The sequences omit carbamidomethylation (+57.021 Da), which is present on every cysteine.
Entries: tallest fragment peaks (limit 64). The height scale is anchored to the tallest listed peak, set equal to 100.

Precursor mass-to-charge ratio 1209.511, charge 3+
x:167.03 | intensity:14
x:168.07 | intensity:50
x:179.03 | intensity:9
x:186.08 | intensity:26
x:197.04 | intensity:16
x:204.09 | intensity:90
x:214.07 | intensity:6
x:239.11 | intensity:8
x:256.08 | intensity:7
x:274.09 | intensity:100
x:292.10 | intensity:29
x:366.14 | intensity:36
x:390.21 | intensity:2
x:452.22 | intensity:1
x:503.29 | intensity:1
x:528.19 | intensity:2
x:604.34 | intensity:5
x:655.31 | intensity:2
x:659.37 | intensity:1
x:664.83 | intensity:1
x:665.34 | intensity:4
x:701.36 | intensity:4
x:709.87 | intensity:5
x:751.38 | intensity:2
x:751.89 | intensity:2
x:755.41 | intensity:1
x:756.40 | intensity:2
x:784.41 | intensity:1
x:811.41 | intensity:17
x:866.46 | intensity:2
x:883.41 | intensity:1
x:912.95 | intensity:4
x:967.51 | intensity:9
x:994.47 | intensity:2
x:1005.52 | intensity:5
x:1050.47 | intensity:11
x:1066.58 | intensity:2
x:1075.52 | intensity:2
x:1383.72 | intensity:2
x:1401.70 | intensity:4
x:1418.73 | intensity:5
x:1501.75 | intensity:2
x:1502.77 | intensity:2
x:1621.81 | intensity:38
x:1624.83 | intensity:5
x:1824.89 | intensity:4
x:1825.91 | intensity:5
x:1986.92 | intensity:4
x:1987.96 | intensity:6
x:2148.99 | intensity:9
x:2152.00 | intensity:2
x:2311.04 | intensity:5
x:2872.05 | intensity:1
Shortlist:
- THNVTYVTITNR, glycosylated (about 2206 Da of glycan, composition uncertain), taking the precursor as the M+2 isotope peak: 90%
Precursor neutral mass: 3625.511 Da
Matched peaks:
x:167.03 | intensity:14 | ann:none
x:168.07 | intensity:50 | ann:HexNAc-2H2O oxonium
x:179.03 | intensity:9 | ann:none
x:186.08 | intensity:26 | ann:HexNAc-H2O oxonium
x:197.04 | intensity:16 | ann:none
x:204.09 | intensity:90 | ann:HexNAc oxonium
x:214.07 | intensity:6 | ann:none
x:239.11 | intensity:8 | ann:b2
x:256.08 | intensity:7 | ann:none
x:274.09 | intensity:100 | ann:NeuAc-H2O oxonium
x:292.10 | intensity:29 | ann:NeuAc oxonium
x:366.14 | intensity:36 | ann:HexHexNAc oxonium
x:390.21 | intensity:2 | ann:y3
x:452.22 | intensity:1 | ann:b4
x:503.29 | intensity:1 | ann:y4
x:528.19 | intensity:2 | ann:Hex2HexNAc oxonium
x:604.34 | intensity:5 | ann:y5
x:655.31 | intensity:2 | ann:none
x:659.37 | intensity:1 | ann:none
x:664.83 | intensity:1 | ann:none
x:665.34 | intensity:4 | ann:none
x:701.36 | intensity:4 | ann:none
x:709.87 | intensity:5 | ann:Y0²⁺
x:751.38 | intensity:2 | ann:none
x:751.89 | intensity:2 | ann:none
x:755.41 | intensity:1 | ann:none
x:756.40 | intensity:2 | ann:none
x:784.41 | intensity:1 | ann:none
x:811.41 | intensity:17 | ann:Y1²⁺
x:866.46 | intensity:2 | ann:y7
x:883.41 | intensity:1 | ann:none
x:912.95 | intensity:4 | ann:Y2²⁺
x:967.51 | intensity:9 | ann:y8
x:994.47 | intensity:2 | ann:none
x:1005.52 | intensity:5 | ann:none
x:1050.47 | intensity:11 | ann:none
x:1066.58 | intensity:2 | ann:y9
x:1075.52 | intensity:2 | ann:none
x:1383.72 | intensity:2 | ann:none
x:1401.70 | intensity:4 | ann:none
x:1418.73 | intensity:5 | ann:Y0
x:1501.75 | intensity:2 | ann:none
x:1502.77 | intensity:2 | ann:none
x:1621.81 | intensity:38 | ann:Y1
x:1624.83 | intensity:5 | ann:none
x:1824.89 | intensity:4 | ann:Y2
x:1825.91 | intensity:5 | ann:none
x:1986.92 | intensity:4 | ann:Y3
x:1987.96 | intensity:6 | ann:none
x:2148.99 | intensity:9 | ann:Y4
x:2152.00 | intensity:2 | ann:none
x:2311.04 | intensity:5 | ann:Y5
x:2872.05 | intensity:1 | ann:none

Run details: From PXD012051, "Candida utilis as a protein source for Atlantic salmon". The sample was obtained from Salmo salar. Sample details: material: blood plasma. The proteins were cleaved with trypsin. The instrument was Q Exactive.